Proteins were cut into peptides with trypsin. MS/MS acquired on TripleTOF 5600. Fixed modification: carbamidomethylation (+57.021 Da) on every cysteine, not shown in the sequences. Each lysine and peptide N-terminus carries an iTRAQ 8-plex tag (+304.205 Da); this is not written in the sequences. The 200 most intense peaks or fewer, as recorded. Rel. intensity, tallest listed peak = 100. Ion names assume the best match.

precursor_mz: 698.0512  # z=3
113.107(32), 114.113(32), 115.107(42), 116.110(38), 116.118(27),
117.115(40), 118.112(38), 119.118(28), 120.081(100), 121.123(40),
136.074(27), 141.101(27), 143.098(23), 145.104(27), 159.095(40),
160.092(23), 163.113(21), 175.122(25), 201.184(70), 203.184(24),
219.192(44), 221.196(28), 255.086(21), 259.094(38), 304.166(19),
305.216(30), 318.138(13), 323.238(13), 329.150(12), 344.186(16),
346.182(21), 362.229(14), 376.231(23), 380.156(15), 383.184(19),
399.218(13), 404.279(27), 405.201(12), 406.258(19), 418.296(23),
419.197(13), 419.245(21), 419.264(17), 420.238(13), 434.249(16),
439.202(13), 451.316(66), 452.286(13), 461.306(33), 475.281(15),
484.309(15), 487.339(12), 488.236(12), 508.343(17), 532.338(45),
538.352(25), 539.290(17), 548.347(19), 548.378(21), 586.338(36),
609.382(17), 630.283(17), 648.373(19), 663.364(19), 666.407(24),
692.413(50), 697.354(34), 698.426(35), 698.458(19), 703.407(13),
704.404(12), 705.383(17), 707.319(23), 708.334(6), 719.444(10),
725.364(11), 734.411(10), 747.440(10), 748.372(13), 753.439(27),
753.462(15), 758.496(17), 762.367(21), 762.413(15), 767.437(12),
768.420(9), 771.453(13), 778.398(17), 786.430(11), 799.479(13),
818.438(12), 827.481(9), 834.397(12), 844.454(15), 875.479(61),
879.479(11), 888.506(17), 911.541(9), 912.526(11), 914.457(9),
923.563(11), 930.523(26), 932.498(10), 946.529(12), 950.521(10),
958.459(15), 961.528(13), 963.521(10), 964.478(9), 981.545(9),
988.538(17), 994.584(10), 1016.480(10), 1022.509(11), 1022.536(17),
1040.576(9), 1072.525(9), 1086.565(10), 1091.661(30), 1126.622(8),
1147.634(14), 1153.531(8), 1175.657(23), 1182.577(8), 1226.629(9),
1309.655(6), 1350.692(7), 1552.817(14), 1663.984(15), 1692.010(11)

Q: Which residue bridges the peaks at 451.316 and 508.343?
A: The step is 57.027; glycine (G) has residue mass 57.021 and matches it.

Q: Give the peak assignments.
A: y1 (451.316); b6 (875.479); y11-H2O++ (692.413); tag reporter (115.107); tag reporter (117.115); tag reporter (116.110); tag reporter (118.112); tag reporter (114.113); tag reporter (113.107); tag reporter (119.118); y5 (753.439); tag reporter (116.118); y4 (666.407); y3 (609.382); b7 (1022.536); y2 (508.343); b1 (420.238); y7 (923.563); b9 (1226.629)

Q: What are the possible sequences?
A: {"DGDVALFFGLSGTGK": "near certain"}

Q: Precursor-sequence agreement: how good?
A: theoretical_mz=698.0560; error=-6.9 ppm.